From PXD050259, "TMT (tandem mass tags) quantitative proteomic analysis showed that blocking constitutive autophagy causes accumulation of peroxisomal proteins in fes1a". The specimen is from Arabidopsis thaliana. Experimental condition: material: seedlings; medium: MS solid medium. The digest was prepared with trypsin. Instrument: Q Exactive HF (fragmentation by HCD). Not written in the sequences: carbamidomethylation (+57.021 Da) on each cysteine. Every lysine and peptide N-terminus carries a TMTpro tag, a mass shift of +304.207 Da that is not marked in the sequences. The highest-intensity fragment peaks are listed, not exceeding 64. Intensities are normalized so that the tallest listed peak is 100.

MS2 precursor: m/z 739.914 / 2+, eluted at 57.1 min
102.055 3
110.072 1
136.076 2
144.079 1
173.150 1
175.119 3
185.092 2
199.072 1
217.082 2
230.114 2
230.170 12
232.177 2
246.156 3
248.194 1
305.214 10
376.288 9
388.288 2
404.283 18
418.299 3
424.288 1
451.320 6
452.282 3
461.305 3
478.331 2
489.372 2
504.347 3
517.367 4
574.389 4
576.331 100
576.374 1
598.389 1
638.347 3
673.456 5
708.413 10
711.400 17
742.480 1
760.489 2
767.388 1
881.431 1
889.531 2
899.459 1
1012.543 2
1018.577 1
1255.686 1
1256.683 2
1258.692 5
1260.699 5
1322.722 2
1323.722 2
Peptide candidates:
1. FADENFK [0.90]
Mods: only the fixed ones; Molecular formula: C56[13C]14H105N11[15N]4O19; Matched intensity: 11%; Bonds covered: 5 of 6; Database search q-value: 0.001; Order taken from the database: A2-D3
Fragment annotation:
102.055 3 Imm-E
110.072 1 unknown
136.076 2 unknown
144.079 1 unknown
173.150 1 unknown
175.119 3 unknown
185.092 2 unknown
199.072 1 unknown
217.082 2 unknown
230.114 2 unknown
230.170 12 unknown
232.177 2 unknown
246.156 3 unknown
248.194 1 unknown
305.214 10 tag ion
376.288 9 unknown
388.288 2 unknown
404.283 18 unknown
418.299 3 unknown
424.288 1 a(1)
451.320 6 y(1)
452.282 3 b(1)
461.305 3 unknown
478.331 2 unknown
489.372 2 unknown
504.347 3 unknown
517.367 4 unknown
574.389 4 unknown
576.331 100 unknown
576.374 1 unknown
598.389 1 y(2)
638.347 3 b(3)
673.456 5 unknown
708.413 10 unknown
711.400 17 unknown
742.480 1 unknown
760.489 2 unknown
767.388 1 b(4)
881.431 1 b(5)
889.531 2 unknown
899.459 1 unknown
1012.543 2 unknown
1018.577 1 unknown
1255.686 1 unknown
1256.683 2 unknown
1258.692 5 unknown
1260.699 5 unknown
1322.722 2 unknown
1323.722 2 unknown